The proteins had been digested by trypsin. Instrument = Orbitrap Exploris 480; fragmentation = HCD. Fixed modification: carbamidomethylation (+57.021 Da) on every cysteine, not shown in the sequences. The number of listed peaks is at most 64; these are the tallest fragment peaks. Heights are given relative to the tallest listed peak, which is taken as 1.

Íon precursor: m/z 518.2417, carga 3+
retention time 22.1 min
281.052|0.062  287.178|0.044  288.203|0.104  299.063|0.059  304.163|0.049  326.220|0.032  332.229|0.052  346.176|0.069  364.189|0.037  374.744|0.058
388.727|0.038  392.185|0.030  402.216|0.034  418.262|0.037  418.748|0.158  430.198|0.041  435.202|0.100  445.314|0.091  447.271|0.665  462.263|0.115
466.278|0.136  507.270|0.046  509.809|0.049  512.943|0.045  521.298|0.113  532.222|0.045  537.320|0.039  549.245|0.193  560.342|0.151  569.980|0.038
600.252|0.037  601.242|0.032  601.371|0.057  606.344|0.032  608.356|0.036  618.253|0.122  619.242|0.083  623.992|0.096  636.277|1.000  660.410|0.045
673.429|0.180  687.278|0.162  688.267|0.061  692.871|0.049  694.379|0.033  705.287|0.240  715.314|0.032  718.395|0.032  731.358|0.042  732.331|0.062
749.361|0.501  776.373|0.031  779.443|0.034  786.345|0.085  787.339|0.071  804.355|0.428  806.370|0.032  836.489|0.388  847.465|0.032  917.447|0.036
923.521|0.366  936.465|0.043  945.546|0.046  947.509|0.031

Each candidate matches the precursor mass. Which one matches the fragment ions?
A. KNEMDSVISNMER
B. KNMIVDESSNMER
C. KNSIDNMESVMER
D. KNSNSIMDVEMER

A: KNEMDSVISNMER.

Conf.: 99%
Annotated peaks: 636.277 (y5), 749.361 (y6), 804.355 (b7), 705.287 (b6), 549.245 (y4), 687.278 (b6-H2O), 618.253 (b5), 435.202 (y3), 786.345 (b7-H2O), 732.331 (y6-NH3), 688.267 (b6-NH3), 304.163 (y2), 532.222 (y4-NH3), 917.447 (b8)